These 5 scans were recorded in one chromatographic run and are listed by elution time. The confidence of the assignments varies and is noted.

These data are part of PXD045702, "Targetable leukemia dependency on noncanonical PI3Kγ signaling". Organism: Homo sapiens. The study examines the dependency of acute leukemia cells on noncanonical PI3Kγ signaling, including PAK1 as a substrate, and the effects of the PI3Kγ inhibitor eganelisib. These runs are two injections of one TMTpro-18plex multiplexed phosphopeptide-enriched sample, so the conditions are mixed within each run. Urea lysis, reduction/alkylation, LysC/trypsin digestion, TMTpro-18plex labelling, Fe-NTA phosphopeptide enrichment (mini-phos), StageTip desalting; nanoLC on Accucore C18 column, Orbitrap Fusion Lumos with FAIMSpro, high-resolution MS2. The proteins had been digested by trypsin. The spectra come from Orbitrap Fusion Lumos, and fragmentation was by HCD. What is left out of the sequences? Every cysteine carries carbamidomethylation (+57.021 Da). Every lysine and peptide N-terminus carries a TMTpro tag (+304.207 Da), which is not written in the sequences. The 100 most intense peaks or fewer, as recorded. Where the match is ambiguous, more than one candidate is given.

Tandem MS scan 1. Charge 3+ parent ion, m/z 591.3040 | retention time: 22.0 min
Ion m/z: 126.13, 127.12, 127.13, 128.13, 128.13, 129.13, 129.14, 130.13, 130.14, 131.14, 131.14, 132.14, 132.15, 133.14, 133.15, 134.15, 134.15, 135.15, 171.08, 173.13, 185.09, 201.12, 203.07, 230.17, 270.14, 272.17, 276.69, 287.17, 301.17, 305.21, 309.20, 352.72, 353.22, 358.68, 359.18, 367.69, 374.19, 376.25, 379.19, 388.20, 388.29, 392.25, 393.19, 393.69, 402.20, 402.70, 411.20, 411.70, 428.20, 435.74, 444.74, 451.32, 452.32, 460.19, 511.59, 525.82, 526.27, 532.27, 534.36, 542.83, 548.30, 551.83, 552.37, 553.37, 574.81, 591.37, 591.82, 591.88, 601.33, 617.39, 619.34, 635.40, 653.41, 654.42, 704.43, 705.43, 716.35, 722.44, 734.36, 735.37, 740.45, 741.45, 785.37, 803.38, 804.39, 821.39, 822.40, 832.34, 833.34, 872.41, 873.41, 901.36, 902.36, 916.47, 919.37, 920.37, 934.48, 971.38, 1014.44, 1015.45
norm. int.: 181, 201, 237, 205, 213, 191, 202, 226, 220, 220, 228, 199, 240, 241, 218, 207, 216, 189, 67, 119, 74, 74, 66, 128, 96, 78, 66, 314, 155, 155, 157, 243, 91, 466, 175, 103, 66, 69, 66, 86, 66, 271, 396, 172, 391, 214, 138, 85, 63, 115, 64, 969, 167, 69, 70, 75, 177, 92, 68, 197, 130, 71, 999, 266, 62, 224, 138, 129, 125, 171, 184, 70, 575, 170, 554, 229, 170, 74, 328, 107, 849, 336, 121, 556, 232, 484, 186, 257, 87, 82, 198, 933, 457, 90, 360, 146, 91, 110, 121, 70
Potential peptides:
- SSS[+79.9663]ADSLSTTK [0.90]
- SS[+79.9663]SADSLSTTK [0.05]
Modified residues: phosphorylation on S3 | Protein match: Exonuclease 1 (EXO1, Q9UQ84) | Residues whose order the peaks leave open: S2-D5
Fragment matches (best match): 126.13 reporter | 127.12 reporter | 127.13 reporter | 128.13 reporter | 128.13 reporter | 129.13 reporter | 129.14 reporter | 130.13 reporter | 130.14 reporter | 131.14 reporter | 131.14 reporter | 132.14 reporter | 132.15 reporter | 133.14 reporter | 133.15 reporter | 134.15 reporter | 134.15 reporter | 135.15 reporter | 173.13 SL-CO internal | 201.12 SL internal | 203.07 DS internal | 276.69 y2++ | 305.21 whole tag | 392.25 b1 | 451.32 y1 | 452.32 y1 isotope | 534.36 y2-H2O | 548.30 b3-H3PO4 | 552.37 y2 | 553.37 y2 isotope | 619.34 b4-H3PO4 | 635.40 y3-H2O | 653.41 y3 | 654.42 y3 isotope | 722.44 y4-H2O | 734.36 b5-H3PO4 | 735.37 b5-H3PO4 isotope | 740.45 y4 | 741.45 y4 isotope | 821.39 b6-H3PO4 | 822.40 b6-H3PO4 isotope | 832.34 b5 | 833.34 b5 isotope | 901.36 b6-H2O | 902.36 b6-H2O isotope | 919.37 b6 | 920.37 b6 isotope | 934.48 b7-H3PO4 | 1014.44 b7-H2O | 1015.45 b7-H2O isotope

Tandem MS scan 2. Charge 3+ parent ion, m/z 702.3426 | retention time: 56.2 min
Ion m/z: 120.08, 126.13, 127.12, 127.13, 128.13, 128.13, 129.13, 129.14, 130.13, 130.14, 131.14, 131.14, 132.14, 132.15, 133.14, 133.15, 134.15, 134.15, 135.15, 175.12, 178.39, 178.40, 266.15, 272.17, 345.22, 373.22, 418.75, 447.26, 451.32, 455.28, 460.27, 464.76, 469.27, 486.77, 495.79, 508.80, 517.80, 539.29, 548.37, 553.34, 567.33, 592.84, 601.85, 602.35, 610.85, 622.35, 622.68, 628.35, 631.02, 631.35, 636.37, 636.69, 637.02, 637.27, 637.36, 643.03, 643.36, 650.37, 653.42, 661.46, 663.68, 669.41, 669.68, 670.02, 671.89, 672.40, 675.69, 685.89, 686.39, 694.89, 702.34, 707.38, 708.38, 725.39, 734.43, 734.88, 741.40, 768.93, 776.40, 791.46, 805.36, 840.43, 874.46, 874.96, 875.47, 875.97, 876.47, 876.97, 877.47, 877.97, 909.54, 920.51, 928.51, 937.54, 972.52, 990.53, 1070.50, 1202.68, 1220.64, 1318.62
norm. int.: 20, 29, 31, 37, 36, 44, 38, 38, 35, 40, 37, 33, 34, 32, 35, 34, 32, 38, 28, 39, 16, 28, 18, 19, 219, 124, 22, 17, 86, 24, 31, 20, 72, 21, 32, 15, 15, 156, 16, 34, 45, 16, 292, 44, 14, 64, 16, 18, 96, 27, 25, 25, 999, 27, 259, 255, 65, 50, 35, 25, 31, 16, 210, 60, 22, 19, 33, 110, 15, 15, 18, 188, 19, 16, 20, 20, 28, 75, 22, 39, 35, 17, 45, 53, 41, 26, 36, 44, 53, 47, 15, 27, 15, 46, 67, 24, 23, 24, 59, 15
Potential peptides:
- RIDFTPVS[+79.9663]PAPS[+79.9663]PTR [0.99]
Modified residues: phosphorylation on S8 and phosphorylation on S12 | Protein match: PABIR family member 2 (PABIR2, Q7Z309) | Residues whose order the peaks leave open: R1-D3, P9-A10, P11-S12, P13-T14
Fragment matches: 120.08 Imm-F | 126.13 reporter | 127.12 reporter | 127.13 reporter | 128.13 reporter | 128.13 reporter | 129.13 reporter | 129.14 reporter | 130.13 reporter | 130.14 reporter | 131.14 reporter | 131.14 reporter | 132.14 reporter | 132.15 reporter | 133.14 reporter | 133.15 reporter | 134.15 reporter | 134.15 reporter | 135.15 reporter | 175.12 y1 | 266.15 PAP internal | 345.22 b3++ | 373.22 y3 | 418.75 b4++ | 460.27 b5-H2O++ | 469.27 b5++ | 508.80 b6-H2O++ | 517.80 b6++ | 539.29 y5-H3PO4 | 567.33 b7++ | 601.85 b8-H3PO4++ | 602.35 b8-H3PO4++ isotope | 637.27 y5 | 650.37 b9-H3PO4++ | 669.68 precursor-H3PO4+++ | 670.02 precursor-H3PO4+++ isotope | 685.89 b10-H3PO4++ | 686.39 b10-H3PO4++ isotope | 702.34 precursor+++ | 707.38 y7-H3PO4 | 708.38 y7-H3PO4 isotope | 734.88 b10++ | 805.36 y7 | 909.54 a5 | 920.51 b5-NH3 | 937.54 b5 | 1070.50 y10-H3PO4 | 1202.68 b8-H3PO4 | 1318.62 y12-H3PO4

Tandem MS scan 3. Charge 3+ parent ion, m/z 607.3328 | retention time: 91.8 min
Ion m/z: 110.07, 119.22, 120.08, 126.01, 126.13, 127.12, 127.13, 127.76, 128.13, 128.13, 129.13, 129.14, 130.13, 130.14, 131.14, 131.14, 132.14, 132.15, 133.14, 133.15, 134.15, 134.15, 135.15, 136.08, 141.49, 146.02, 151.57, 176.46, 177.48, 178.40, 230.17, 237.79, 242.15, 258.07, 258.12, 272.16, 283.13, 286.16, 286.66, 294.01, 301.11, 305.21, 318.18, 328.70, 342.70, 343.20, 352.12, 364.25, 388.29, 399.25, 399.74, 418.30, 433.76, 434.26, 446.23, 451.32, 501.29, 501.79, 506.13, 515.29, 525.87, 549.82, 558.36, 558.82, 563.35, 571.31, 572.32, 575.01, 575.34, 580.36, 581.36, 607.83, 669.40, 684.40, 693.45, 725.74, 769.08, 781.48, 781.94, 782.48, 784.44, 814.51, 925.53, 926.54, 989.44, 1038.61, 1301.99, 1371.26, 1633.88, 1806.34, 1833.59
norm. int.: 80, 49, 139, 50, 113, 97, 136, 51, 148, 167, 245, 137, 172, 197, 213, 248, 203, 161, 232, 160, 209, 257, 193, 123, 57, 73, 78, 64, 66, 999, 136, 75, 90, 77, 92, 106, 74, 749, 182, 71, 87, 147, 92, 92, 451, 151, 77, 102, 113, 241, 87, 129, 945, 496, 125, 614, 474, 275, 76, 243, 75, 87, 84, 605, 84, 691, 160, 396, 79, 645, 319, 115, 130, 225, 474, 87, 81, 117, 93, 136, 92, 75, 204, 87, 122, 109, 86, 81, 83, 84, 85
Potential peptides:
- EHLLS[+79.9663]YLEK [0.99]
Modified residues: phosphorylation on S5 | Protein match: Tropomodulin-3 (TMOD3, Q9NYL9) | Residues whose order the peaks leave open: E1-H2, S5-Y6
Fragment matches: 110.07 Imm-H | 126.13 reporter | 127.12 reporter | 127.13 reporter | 128.13 reporter | 128.13 reporter | 129.13 reporter | 129.14 reporter | 130.13 reporter | 130.14 reporter | 131.14 reporter | 131.14 reporter | 132.14 reporter | 132.15 reporter | 133.14 reporter | 133.15 reporter | 134.15 reporter | 134.15 reporter | 135.15 reporter | 136.08 Imm-Y | 286.16 b2++ | 286.66 b2++ isotope | 305.21 whole tag | 342.70 b3++ | 343.20 b3++ isotope | 399.25 b4++ | 399.74 b4++ isotope | 433.76 b5-H3PO4++ | 434.26 b5-H3PO4++ isotope | 451.32 y1 | 515.29 b6-H3PO4++ | 571.31 b2 | 572.32 b2 isotope | 580.36 y2 | 581.36 y2 isotope | 684.40 b3 | 693.45 y3 | 925.53 y5-H3PO4 | 1038.61 y6-H3PO4

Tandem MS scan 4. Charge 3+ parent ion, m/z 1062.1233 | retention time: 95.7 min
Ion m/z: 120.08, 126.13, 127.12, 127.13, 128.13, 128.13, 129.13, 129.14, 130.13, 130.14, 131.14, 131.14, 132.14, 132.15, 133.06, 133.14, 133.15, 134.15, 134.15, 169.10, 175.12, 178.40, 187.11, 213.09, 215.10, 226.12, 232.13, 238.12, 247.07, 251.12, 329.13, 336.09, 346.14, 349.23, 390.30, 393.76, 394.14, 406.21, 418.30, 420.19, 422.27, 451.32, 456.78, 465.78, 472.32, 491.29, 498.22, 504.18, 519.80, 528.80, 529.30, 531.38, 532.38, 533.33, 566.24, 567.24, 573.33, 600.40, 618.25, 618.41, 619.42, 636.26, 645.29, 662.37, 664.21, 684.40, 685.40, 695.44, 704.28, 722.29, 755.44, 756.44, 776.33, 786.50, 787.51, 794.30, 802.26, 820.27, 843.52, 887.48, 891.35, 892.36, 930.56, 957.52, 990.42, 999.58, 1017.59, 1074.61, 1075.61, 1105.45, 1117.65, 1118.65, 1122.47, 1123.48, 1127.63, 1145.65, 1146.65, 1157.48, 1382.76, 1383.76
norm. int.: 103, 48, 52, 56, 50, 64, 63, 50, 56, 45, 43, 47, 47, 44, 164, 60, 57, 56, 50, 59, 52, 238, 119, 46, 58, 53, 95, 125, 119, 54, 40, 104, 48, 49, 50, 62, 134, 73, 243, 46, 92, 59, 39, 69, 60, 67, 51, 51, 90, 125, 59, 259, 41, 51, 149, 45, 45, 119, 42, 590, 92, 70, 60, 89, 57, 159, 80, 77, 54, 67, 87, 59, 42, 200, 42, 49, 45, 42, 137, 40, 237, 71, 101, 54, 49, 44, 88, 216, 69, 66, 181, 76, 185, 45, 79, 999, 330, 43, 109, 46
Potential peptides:
- LLSPAGSSGAPAS[+79.9663]PACSS[+79.9663]PPSSEFMDVN [0.70]
- LLSPAGSSGAPAS[+79.9663]PACS[+79.9663]SPPSSEFMDVN [0.15]
Protein match: Ubiquitin carboxyl-terminal hydrolase 11 (USP11, P51784)
Fragment matches (best match): 120.08 Imm-F | 126.13 reporter | 127.12 reporter | 127.13 reporter | 128.13 reporter | 128.13 reporter | 129.13 reporter | 129.14 reporter | 130.13 reporter | 130.14 reporter | 131.14 reporter | 131.14 reporter | 132.14 reporter | 132.15 reporter | 133.14 reporter | 133.15 reporter | 134.15 reporter | 134.15 reporter | 169.10 PA internal | 215.10 y2-NH3 | 226.12 PAG internal | 232.13 y2 | 247.07 MD internal | 329.13 PAC internal | 336.09 PAS[+79.9663] internal | 346.14 MDV internal | 390.30 a1 | 394.14 FMD internal | 418.30 b1 | 498.22 PPSSE internal | 504.18 PAS[+79.9663]PA internal | 531.38 b2 | 532.38 b2 isotope | 600.40 b3-H2O | 618.41 b3 | 619.42 b3 isotope | 645.29 PPSSEF internal | 664.21 PAS[+79.9663]PAC internal | 786.50 b5 | 787.51 b5 isotope | 843.52 b6 | 930.56 b7 | 999.58 b8-H2O | 1017.59 b8 | 1074.61 b9 | 1075.61 b9 isotope | 1105.45 y10-NH3 | 1117.65 a10 | 1118.65 a10 isotope | 1122.47 y10 | 1123.48 y10 isotope | 1127.63 b10-H2O | 1145.65 b10 | 1146.65 b10 isotope | 1382.76 b13-H3PO4 | 1383.76 b13-H3PO4 isotope

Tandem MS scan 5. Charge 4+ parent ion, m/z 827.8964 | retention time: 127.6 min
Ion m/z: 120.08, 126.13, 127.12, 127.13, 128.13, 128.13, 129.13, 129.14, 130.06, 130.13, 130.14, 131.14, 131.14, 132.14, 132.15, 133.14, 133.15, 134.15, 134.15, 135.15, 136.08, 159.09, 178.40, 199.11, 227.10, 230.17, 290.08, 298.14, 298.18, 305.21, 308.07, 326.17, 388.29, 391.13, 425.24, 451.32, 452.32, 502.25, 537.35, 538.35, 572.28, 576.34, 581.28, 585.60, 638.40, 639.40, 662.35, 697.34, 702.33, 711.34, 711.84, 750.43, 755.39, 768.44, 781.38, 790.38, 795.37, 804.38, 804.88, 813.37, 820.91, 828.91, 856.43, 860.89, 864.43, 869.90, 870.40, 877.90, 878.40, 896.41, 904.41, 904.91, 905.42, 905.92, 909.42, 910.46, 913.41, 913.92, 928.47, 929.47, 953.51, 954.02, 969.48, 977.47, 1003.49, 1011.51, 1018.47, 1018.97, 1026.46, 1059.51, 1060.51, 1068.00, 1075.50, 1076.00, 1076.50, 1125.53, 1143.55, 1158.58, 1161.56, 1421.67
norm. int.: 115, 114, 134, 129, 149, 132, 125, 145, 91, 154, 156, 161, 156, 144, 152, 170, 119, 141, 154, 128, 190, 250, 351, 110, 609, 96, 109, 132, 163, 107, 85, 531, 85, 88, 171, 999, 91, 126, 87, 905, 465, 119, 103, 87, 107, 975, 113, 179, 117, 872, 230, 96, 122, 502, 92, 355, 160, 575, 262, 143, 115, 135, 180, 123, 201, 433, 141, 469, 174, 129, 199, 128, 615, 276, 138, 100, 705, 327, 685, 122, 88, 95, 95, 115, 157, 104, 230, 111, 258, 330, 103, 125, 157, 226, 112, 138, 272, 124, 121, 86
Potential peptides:
- RDS[+79.9663]FIGTPYWM[+15.9949]APEVVMCETSK [0.85]
- RDS[+79.9663]FIGTPYWMAPEVVM[+15.9949]CETSK [0.15]
Modified residues: phosphorylation on S3 and oxidation on M11 | Protein match: STE20-like serine/threonine-protein kinase (SLK, Q9H2G2) | Residues whose order the peaks leave open: R1-D2, S3-I5, G6-T7, P8-Y9, P13-E14
Fragment matches (best match): 120.08 Imm-F | 126.13 reporter | 127.12 reporter | 127.13 reporter | 128.13 reporter | 128.13 reporter | 129.13 reporter | 129.14 reporter | 130.13 reporter | 130.14 reporter | 131.14 reporter | 131.14 reporter | 132.14 reporter | 132.15 reporter | 133.14 reporter | 133.15 reporter | 134.15 reporter | 134.15 reporter | 135.15 reporter | 136.08 Imm-Y | 159.09 Imm-W | 199.11 TP internal | 227.10 PE internal | 290.08 CE internal | 298.14 APE internal | 305.21 whole tag | 326.17 PEV internal | 391.13 CET internal | 425.24 PEVV internal | 451.32 y1 | 452.32 y1 isotope | 502.25 b5++ | 538.35 y2 | 572.28 b7-H2O++ | 576.34 b2 | 581.28 b7++ | 639.40 y3 | 662.35 b9-H3PO4++ | 702.33 b9-H2O++ | 711.34 b9++ | 711.84 b9++ isotope | 750.43 y4-H2O | 755.39 b10-H3PO4++ | 768.44 y4 | 795.37 b10-H2O++ | 804.38 b10++ | 804.88 b10++ isotope | 864.43 b12-H3PO4++ | 877.90 b11++ | 878.40 b11++ isotope | 904.41 b12-H2O++ | 904.91 b12-H2O++ isotope | 910.46 y5-H2O | 913.41 b12++ | 913.92 b12++ isotope | 928.47 y5 | 929.47 y5 isotope | 977.47 b14-H3PO4++ | 1003.49 b5 | 1026.46 b14++ | 1059.51 y6 | 1060.51 y6 isotope | 1076.00 b15++ | 1076.50 b15++ isotope | 1125.53 b16++ | 1143.55 b7-H2O | 1158.58 y7 | 1161.56 b7 | 1421.67 b9